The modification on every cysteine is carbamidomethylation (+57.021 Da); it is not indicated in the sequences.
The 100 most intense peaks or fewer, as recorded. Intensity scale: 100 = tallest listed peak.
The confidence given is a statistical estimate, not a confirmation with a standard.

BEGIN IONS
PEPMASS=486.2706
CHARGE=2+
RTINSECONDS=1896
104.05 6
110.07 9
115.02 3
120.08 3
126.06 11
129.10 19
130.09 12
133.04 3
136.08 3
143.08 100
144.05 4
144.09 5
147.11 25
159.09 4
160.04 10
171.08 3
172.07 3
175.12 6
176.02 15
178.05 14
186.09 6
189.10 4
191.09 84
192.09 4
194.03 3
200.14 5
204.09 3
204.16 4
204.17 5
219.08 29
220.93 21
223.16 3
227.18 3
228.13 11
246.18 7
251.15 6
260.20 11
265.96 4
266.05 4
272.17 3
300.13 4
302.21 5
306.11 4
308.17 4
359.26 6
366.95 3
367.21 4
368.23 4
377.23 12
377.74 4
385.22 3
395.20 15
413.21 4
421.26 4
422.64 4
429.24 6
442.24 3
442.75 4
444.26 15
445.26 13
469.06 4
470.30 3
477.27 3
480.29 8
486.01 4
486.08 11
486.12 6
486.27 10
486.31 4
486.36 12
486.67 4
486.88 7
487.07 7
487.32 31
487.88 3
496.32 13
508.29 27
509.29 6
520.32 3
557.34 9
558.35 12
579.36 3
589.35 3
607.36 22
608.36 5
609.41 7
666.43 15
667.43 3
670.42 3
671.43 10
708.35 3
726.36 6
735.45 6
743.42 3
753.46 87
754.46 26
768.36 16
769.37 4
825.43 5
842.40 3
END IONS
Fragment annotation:
147.11 → y1 +K
246.18 → y2 +V
359.26 → y3 +L
496.32 → y4 +H
609.41 → y5 +L
666.43 → y6 +G
753.46 → y7 +S
377.23 → y7++
442.75 → y8++ +M
219.08 → b2 +SM
306.11 → b3 +S
726.36 → b7
825.43 → b8 +V
413.21 → b8++
129.10 → y1-H2O
130.09 → y1-NH3
735.45 → y7-H2O
368.23 → y7-H2O++
708.35 → b7-H2O
191.09 → a2
477.27 → precursor-H2O++
486.27 → precursor++
308.17 → int. GLH
395.20 → int. SGLH
421.26 → int. GLHL
104.05 → imm M
110.07 → imm H
192.09 → a2 iso1
377.74 → y7++ iso1
667.43 → y6 iso1
754.46 → y7 iso1
First choice: SMSGLHLVK (confidence 99%)
Formula: C42H74N12O12S | Precursor mass error: -0.3 ppm | Backbone bonds with an ion: 8 of 8 | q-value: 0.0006 | Termini: one end was not made by the enzyme | Residues the ladder does not order: none

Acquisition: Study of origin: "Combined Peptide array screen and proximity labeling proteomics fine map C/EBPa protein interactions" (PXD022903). Sample: Homo sapiens. Recorded for this sample: strain: NB4; material: cells; extract: neutravidin pulldown of biotinylated proteins; method: BioID, label-free DDA, Q Exactive HF-X. Protease used: trypsin. Peptides were fragmented with HCD.